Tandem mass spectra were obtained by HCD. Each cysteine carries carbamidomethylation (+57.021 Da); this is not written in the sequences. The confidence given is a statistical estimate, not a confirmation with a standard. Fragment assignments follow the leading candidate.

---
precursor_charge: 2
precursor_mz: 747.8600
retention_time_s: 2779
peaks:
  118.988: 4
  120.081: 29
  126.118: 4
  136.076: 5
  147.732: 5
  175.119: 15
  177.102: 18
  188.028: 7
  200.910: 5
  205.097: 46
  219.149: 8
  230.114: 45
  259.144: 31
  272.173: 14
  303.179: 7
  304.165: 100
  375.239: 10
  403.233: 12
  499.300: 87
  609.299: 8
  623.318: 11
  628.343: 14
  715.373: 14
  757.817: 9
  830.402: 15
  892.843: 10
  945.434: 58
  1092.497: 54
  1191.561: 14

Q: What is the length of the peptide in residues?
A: 13 residues in total.

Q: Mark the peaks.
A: {"120.081": "imm(F)", "175.119": "y1", "177.102": "a2", "205.097": "b2", "303.179": "y2", "304.165": "b3", "375.239": "a4", "403.233": "b4", "499.300": "y4", "628.343": "y5", "715.373": "y6", "830.402": "y7", "945.434": "y8", "1092.497": "y9", "1191.561": "y10"}

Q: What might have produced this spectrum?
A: GFVVFDDSEPVQR
ID confidence: 0.90